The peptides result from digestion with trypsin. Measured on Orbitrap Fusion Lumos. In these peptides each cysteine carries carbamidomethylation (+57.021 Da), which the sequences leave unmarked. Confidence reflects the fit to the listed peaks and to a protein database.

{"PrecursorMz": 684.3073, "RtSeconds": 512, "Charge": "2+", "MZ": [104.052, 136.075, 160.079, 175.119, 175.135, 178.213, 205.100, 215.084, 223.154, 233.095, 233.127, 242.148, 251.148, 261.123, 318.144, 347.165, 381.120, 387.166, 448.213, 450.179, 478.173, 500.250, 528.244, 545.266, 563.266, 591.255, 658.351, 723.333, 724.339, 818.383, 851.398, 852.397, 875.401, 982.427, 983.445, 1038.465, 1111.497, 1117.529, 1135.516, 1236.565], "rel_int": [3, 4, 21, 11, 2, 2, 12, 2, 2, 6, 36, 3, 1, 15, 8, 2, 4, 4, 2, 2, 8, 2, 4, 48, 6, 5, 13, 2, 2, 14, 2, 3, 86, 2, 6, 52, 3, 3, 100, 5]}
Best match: MTPYGCLPTGDR (confidence 99%)
PTMs: only the fixed ones | Calculated mass: 1366.6010 Da | Precursor error: -0.7 ppm | Intensity explained: 87% | Backbone bonds with an ion: 10 of 11 | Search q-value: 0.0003 | Neutral mass: 1366.600 Da | Residues whose order the peaks leave open: G10-D11
Annotated peaks: {"104.052": "imm M", "136.075": "imm Y", "175.119": "y1", "205.100": "a2", "215.084": "b2-H2O", "233.095": "b2", "233.127": "PY-CO internal", "261.123": "PY internal", "318.144": "PYG internal", "347.165": "y3", "381.120": "YGC internal", "448.213": "y4", "478.173": "PYGC internal", "528.244": "y5-NH3", "545.266": "y5", "591.255": "PYGCL internal", "658.351": "y6", "818.383": "y7", "875.401": "y8", "1038.465": "y9", "1135.516": "y10", "1236.565": "y11"}